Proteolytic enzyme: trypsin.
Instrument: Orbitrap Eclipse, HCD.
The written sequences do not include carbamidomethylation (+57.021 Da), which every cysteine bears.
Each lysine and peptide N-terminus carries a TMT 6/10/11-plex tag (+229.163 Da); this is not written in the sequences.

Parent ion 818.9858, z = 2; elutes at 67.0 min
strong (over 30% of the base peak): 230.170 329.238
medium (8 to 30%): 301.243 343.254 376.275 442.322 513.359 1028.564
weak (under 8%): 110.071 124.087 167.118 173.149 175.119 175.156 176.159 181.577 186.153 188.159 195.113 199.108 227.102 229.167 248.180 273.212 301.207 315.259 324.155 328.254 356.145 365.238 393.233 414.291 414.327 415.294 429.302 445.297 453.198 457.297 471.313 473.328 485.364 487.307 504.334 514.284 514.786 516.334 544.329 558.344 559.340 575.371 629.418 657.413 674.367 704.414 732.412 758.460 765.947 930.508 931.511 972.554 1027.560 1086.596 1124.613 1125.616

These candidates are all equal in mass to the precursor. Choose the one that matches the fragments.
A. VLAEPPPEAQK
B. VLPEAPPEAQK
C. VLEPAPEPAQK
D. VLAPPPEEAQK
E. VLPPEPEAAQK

(D)

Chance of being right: 99%
Fragment ions:
cleaved tag 230.17
a1 301.24
int(PPE) 324.16
b1 329.24
int(PEE) 356.15
y1 376.28
a2 414.33
b2 442.32
int(PPEE) 453.20
a3 485.36
y2-NH3 487.31
y2 504.33
b3 513.36
y7^2 514.28
y3-NH3 558.34
y3 575.37
y4 704.41
y6 930.51
y6 isotope 931.51
y7 1027.56
y8 1124.61